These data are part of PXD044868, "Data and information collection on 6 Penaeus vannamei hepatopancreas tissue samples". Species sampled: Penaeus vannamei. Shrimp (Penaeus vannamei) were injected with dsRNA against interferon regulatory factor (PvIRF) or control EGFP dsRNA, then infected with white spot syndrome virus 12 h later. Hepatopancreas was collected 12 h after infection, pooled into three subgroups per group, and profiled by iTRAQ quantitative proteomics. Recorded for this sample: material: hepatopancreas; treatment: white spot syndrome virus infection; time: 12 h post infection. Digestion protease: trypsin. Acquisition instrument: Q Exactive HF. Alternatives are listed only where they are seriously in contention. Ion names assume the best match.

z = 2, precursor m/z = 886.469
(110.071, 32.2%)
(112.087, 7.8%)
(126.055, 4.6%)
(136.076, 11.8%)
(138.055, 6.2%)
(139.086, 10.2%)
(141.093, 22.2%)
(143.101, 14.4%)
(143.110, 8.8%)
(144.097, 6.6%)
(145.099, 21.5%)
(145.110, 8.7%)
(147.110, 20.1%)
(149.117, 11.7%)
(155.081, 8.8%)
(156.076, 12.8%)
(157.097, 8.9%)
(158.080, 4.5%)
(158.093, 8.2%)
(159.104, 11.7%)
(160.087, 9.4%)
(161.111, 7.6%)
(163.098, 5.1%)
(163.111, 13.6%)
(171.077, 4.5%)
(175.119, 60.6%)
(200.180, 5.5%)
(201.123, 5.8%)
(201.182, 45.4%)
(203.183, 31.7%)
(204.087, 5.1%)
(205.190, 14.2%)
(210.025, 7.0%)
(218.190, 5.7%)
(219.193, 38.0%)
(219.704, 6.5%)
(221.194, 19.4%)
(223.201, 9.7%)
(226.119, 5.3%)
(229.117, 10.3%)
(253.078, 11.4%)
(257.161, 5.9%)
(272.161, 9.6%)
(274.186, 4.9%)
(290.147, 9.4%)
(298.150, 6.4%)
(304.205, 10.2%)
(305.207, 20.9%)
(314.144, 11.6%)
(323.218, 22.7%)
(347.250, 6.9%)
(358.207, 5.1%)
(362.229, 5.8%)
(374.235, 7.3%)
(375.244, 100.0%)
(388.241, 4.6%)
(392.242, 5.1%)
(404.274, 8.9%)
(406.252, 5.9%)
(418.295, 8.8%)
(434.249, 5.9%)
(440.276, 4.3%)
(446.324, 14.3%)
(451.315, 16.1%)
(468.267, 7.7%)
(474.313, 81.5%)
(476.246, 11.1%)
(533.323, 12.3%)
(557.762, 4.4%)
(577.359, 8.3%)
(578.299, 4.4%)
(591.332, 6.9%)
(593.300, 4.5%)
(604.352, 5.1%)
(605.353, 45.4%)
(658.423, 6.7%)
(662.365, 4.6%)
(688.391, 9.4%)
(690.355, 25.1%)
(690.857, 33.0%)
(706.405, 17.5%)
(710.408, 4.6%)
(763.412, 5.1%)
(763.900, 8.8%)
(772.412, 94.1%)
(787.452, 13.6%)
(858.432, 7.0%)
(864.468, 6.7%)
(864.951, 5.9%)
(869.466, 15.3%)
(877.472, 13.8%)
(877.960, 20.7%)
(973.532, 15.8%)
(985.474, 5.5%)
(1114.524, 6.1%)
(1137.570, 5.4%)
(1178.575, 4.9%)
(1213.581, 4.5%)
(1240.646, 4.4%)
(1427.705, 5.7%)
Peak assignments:
- y_1 +R, 175.119
- y_2 +V, 274.186
- y_6, 658.423
- y_7 +E, 787.452
- y_9 +GE, 973.532
- y_14^2, 772.412
- b_2 +ID, 229.117
- b_9, 985.474
- b_10 +E, 1114.524
- b_10^2, 557.762
- b_11 +V, 1213.581
- y_1-NH3, 158.093
- y_2-NH3, 257.161
- y_3-NH3, 358.207
- y_13-NH3, 1427.705
- y_14-H2O^2, 763.412
- y_14-NH3^2, 763.900
- b_13-H2O^2, 690.355
- a_2, 201.123
- precursor-H2O^2, 877.472
- precursor-NH3^2, 877.960
- int(ATV), 272.161
- imm(R-NH3), 112.087
- b_13-H2O^2 13C, 690.857
Interpretation: IDVSNNRGEEVLATVR, probability 0.75
Observed mass: 1770.923 Da